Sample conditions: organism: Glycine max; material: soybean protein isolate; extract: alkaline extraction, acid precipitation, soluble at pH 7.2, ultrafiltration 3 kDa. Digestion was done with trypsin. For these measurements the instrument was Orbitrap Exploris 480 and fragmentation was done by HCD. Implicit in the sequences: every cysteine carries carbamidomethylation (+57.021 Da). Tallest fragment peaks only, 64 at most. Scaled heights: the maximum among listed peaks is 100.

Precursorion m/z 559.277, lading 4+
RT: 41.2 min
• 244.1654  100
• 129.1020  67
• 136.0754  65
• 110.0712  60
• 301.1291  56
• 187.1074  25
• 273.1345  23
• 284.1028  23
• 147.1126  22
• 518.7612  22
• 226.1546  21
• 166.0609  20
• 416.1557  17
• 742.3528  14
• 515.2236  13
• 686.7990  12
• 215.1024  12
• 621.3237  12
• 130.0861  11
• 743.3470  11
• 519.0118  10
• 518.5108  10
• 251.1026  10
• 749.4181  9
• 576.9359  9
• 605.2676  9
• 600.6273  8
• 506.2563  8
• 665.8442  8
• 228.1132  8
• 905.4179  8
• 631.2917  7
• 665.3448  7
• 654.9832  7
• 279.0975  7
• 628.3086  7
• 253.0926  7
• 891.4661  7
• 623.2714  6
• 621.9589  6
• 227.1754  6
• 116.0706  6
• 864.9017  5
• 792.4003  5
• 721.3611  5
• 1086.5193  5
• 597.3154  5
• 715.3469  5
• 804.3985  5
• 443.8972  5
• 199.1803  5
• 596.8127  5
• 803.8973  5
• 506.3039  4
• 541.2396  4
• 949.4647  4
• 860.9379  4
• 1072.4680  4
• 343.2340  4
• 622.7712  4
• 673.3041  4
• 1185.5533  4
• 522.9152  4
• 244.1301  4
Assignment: YHDVLNYHSDQIKDYVPK
Confidence in the match: 99%
Modified residues: none; Elemental formula: C102H148N26O31; Calculated monoisotopic mass: 2233.0804 Da; Matched intensity: 80%; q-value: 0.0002
Annotated peaks:
ion	m/z
y2	244.1654
y1-H2O	129.1020
immonium Y	136.0754
immonium H	110.0712
b2	301.1291
internal-DV-CO	187.1074
a2	273.1345
y1	147.1126
y17⁴⁺ isotope	518.7612
y2-H2O	226.1546
b3	416.1557
b6	742.3528
b4	515.2236
b11²⁺	686.7990
internal-DV	215.1024
y5	621.3237
y1-NH3	130.0861
b12²⁺	743.3470
y17⁴⁺ 2nd isotope	519.0118
y17⁴⁺	518.5108
internal-DY-CO	251.1026
y6	749.4181
b14³⁺	576.9359
y11²⁺ isotope	665.8442
b7	905.4179
b15³⁺	631.2917
y11²⁺	665.3448
internal-DY	279.0975
b5	628.3086
internal-HD	253.0926
b14²⁺	864.9017
y10²⁺ isotope	597.3154
y13²⁺ isotope	804.3985
y11³⁺	443.8972
y10²⁺	596.8127
y13²⁺	803.8973
y3	343.2340
b10²⁺	622.7712
internal-KD	244.1301